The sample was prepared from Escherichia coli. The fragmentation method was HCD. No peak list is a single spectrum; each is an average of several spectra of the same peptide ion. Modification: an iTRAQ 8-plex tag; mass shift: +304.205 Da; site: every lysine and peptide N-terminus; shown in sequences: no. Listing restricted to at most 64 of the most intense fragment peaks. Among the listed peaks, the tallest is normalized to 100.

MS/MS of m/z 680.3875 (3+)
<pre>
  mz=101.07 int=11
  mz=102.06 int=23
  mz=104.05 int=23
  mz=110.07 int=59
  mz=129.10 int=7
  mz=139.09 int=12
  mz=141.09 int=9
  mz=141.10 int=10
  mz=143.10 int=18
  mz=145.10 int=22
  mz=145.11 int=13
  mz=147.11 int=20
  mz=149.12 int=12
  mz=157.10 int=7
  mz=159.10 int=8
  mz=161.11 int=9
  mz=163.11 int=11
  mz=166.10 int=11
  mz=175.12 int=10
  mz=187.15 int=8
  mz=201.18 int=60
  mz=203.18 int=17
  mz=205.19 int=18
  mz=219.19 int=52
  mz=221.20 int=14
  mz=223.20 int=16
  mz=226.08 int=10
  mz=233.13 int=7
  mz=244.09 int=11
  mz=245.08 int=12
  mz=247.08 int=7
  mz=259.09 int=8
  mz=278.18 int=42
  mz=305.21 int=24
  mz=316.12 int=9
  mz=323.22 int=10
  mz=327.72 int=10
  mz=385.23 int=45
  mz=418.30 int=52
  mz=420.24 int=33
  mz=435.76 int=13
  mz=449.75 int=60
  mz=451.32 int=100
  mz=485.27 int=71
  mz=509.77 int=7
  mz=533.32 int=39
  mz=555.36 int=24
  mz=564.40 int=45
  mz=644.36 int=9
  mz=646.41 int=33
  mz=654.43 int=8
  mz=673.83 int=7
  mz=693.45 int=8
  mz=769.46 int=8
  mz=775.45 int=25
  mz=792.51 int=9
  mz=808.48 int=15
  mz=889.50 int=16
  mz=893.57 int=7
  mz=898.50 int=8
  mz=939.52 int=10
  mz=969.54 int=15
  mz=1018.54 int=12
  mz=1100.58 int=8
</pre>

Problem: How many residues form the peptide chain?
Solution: The peptide has 12 residues.

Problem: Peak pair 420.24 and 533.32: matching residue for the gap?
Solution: gap=113.08; residue=leucine or isoleucine (L/I); residue mass=113.08

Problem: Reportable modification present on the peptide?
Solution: No modifications to list.

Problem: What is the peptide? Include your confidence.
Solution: DLIENEQTLDLK [99%]

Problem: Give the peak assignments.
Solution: 101.07 (imm. Q) | 102.06 (imm. E) | 305.21 (cleaved tag) | 420.24 (b1) | 451.32 (y1) | 533.32 (b2) | 564.40 (y2) | 646.41 (b3) | 775.45 (b4) | 792.51 (y4) | 889.50 (b5) | 893.57 (y5) | 1018.54 (b6)

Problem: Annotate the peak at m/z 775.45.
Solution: The ion at m/z 775.45 is b4, corresponding to the first 4 residues (DLIE), charge 1+.